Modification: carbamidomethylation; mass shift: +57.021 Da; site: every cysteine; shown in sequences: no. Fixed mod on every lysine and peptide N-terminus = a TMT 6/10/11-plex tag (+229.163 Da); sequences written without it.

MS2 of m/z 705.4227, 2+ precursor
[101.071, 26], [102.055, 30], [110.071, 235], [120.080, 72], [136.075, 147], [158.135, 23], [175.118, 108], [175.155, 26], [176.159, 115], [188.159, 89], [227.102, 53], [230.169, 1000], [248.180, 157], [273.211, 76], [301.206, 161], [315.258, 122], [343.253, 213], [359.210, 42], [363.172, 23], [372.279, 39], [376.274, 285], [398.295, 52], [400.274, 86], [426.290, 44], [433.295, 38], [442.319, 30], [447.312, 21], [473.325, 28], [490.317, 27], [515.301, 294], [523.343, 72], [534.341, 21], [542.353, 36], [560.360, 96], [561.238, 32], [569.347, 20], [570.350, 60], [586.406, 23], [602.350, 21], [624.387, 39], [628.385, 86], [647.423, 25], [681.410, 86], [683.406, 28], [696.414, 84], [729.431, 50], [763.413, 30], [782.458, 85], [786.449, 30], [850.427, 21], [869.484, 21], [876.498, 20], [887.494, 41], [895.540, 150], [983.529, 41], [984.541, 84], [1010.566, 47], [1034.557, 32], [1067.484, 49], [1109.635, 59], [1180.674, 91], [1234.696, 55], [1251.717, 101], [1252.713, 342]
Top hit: AVDLTGTFK (99%)
Error: -1.6 ppm
Share of listed intensity explained: 50%
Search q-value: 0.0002
Source protein: long-chain-fatty-acid--CoA ligase (NEMVEDRAFT_v1g98096, A7RYU2)
Residues: 586-594
Observed mass: 1408.831 Da
Explained peaks: 120.08 is Imm-F | 230.17 is cleaved tag | 273.21 is a_1 | 301.21 is b_1 | 372.28 is a_2 | 376.27 is y_1 | 400.27 is b_2 | 515.30 is b_3 | 523.34 is y_2 | 624.39 is y_3 | 628.39 is b_4 | 681.41 is y_4 | 696.41 is precursor-H2O^2+ | 729.43 is b_5 | 782.46 is y_5 | 786.45 is b_6 | 869.48 is b_7-H2O | 887.49 is b_7 | 895.54 is y_6 | 1010.57 is y_7 | 1109.64 is y_8

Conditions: The sample under study is from Nematostella vectensis. Sample conditions: material: decellularized mesoglea (extracellular matrix). For digestion, trypsin was used. Run on Q Exactive.